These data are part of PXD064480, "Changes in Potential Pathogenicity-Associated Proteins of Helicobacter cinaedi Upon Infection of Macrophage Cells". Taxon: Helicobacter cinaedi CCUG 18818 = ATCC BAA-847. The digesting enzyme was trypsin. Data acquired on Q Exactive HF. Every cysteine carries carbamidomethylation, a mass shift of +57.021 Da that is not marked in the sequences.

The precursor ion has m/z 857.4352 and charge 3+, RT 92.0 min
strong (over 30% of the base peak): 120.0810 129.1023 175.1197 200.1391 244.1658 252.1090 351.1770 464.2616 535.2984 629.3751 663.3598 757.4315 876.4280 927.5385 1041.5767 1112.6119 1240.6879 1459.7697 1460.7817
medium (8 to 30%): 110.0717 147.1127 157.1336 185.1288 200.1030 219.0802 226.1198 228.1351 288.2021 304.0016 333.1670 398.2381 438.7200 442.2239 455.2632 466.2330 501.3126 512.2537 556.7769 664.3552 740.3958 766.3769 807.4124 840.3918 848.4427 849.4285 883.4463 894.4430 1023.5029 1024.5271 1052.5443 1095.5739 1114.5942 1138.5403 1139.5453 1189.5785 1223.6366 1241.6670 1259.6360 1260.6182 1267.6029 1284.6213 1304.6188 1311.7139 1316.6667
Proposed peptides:
1. HNVLAQSGSFAM[+15.9949]AQANAVQQNVLR [secure, 99%]
Calculated monoisotopic mass: 2569.2820 Da
Share of listed intensity explained: 64%
Backbone bonds with an ion: 18 of 23
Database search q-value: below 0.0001
Source protein: Flagellin (flaB, A0AAI8MNV5)
Position in protein: 488-511
Residues whose order the peaks leave open: H1-N2, S7-G8, F10-A11, A17-V18, N21-V22
Identified fragments:
110.07	H immonium
120.08	F immonium
157.13	int(LA-CO)
175.12	y1
185.13	int(LA)
200.10	int(AQ)
200.14	int(VQ-CO)
219.08	int(AM[+15.9949])
228.14	int(VQ)
252.11	b2
288.20	y2
333.17	b3-H2O
351.18	b3
398.24	int(NVLA)
438.72	b9-H2O 2+
455.26	int(QNVL)
464.26	b4
501.31	y4
512.25	b10-H2O 2+
535.30	b5
556.78	b11 2+
629.38	y5
663.36	b6
740.40	y6-NH3
757.43	y6
807.41	b8
876.43	b9-H2O
894.44	b9
927.54	y8
1023.50	b10-H2O
1041.58	y9
1112.61	y10
1189.58	b23-H2O 2+
1223.64	y11-NH3
1240.69	y11
1311.71	y12